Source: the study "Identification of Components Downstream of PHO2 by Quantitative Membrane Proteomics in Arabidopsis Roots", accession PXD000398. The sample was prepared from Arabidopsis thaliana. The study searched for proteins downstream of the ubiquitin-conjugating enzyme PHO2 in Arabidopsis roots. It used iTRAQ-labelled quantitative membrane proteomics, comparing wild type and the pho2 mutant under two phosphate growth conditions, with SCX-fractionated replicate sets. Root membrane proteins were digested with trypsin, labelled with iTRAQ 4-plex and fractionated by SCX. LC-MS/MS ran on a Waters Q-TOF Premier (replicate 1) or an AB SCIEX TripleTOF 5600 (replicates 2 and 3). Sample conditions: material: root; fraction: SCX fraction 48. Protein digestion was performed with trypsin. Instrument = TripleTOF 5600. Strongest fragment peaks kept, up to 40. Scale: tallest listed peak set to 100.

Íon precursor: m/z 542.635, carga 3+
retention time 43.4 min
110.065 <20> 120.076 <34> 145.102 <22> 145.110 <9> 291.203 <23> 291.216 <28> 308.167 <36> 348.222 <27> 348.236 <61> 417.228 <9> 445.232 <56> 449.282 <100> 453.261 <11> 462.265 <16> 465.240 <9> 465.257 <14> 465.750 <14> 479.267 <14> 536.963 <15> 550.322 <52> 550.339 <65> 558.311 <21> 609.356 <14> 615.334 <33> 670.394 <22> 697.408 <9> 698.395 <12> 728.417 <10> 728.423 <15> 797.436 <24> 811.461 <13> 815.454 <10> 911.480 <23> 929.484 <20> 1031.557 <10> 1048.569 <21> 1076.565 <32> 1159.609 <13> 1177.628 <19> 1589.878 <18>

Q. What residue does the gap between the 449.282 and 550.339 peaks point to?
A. Difference 101.057, in line with threonine (T) (residue mass 101.048).

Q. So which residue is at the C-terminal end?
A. Lysine, K.

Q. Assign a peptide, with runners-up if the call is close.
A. {"[iTRAQ4plex]-YHLGLSNFTTGK[iTRAQ4plex]": "firm, 99%"}

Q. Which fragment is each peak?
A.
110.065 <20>[unassigned] 120.076 <34>[unassigned] 145.102 <22>[unassigned] 145.110 <9>[whole tag] 291.203 <23>[unassigned] 291.216 <28>[y1] 308.167 <36>[b1] 348.222 <27>[unassigned] 348.236 <61>[y2] 417.228 <9>[unassigned] 445.232 <56>[b2] 449.282 <100>[y3] 453.261 <11>[unassigned] 462.265 <16>[unassigned] 465.240 <9>[unassigned] 465.257 <14>[b7 2+] 465.750 <14>[unassigned] 479.267 <14>[unassigned] 536.963 <15>[parent-NH3 3+] 550.322 <52>[unassigned] 550.339 <65>[y4] 558.311 <21>[b3] 609.356 <14>[unassigned] 615.334 <33>[b4] 670.394 <22>[unassigned] 697.408 <9>[y5] 698.395 <12>[unassigned] 728.417 <10>[unassigned] 728.423 <15>[b5] 797.436 <24>[b6-H2O] 811.461 <13>[unassigned] 815.454 <10>[b6] 911.480 <23>[b7-H2O] 929.484 <20>[b7] 1031.557 <10>[unassigned] 1048.569 <21>[a8] 1076.565 <32>[b8] 1159.609 <13>[b9-H2O] 1177.628 <19>[b9] 1589.878 <18>[unassigned]